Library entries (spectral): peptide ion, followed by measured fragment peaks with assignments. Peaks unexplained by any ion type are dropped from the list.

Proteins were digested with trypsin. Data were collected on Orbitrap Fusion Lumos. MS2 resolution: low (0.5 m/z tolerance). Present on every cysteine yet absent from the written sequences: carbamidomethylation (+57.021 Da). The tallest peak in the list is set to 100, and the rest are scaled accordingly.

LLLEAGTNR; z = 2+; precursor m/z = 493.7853
175.08 ... 4 <y1>
199.20 ... 71 <a2>
215.22 ... 8 <y4-H2O++>
227.19 ... 54 <b2>
272.07 ... 5 <y2-NH3>
322.32 ... 2 <b3-H2O>
340.25 ... 4 <b3>
390.19 ... 5 <y3>
447.23 ... 26 <y4>
448.22 ... 3 <y4 isotope>
518.23 ... 64 <y5>
519.12 ... 3 <y5 isotope>
647.30 ... 64 <y6>
760.33 ... 100 <y7>
873.50 ... 15 <y8>
Confidence: 99%

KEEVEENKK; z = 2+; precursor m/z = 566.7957
101.18 ... 7 <a1>
129.10 ... 100 <y1-H2O>
147.11 ... 22 <y1>
240.09 ... 18 <b2-H2O>
258.12 ... 9 <b2>
275.29 ... 9 <y2>
369.17 ... 10 <b3-H2O>
372.15 ... 7 <y3-NH3>
389.33 ... 18 <y3>
486.23 ... 11 <b4>
502.75 ... 15 <y8++>
518.17 ... 9 <y4>
558.03 ... 34 <parent-H2O++>
629.31 ... 2 <y5-H2O>
630.21 ... 3 <y5-NH3>
647.26 ... 11 <y5>
716.31 ... 3 <a6>
726.21 ... 2 <b6-H2O>
728.42 ... 3 <y6-H2O>
744.30 ... 8 <b6>
746.41 ... 21 <y6>
747.58 ... 3 <y6 isotope>
841.28 ... 8 <b7-NH3>
857.36 ... 8 <y7-H2O>
858.29 ... 11 <b7>
875.40 ... 36 <y7>
876.33 ... 5 <y7 isotope>
1004.37 ... 10 <y8>
Confidence: 99%